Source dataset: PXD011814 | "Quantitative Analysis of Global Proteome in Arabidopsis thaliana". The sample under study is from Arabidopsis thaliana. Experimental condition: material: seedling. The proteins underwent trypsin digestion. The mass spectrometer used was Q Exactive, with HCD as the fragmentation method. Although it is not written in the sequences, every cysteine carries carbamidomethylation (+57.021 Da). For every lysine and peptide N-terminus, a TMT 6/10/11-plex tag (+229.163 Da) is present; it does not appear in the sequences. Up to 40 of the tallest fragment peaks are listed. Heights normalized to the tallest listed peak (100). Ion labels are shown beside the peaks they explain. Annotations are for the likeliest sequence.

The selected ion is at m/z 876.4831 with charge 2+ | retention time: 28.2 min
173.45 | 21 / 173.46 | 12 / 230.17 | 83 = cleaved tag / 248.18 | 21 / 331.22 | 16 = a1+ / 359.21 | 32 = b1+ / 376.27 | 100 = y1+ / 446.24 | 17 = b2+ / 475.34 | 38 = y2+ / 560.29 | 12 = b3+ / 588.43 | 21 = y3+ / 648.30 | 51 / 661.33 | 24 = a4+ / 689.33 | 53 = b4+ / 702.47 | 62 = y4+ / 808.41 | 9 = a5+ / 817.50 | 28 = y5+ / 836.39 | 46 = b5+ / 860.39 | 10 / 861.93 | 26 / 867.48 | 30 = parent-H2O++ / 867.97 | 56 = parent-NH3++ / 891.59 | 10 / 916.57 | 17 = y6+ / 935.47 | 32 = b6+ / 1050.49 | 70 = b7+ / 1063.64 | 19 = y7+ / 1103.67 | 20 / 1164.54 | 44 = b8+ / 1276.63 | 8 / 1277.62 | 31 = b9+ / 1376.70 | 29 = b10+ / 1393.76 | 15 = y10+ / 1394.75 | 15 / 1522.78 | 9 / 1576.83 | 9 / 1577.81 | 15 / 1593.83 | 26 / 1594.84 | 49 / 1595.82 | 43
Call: ESNEFVDNLVK, probability 0.99
PTMs: only the fixed ones
Formula: C72[13C]8H128N16[15N]2O25
Intensity explained: 72%
Backbone bonds with an ion: 10 of 10
Order not fixed by the main ion series: none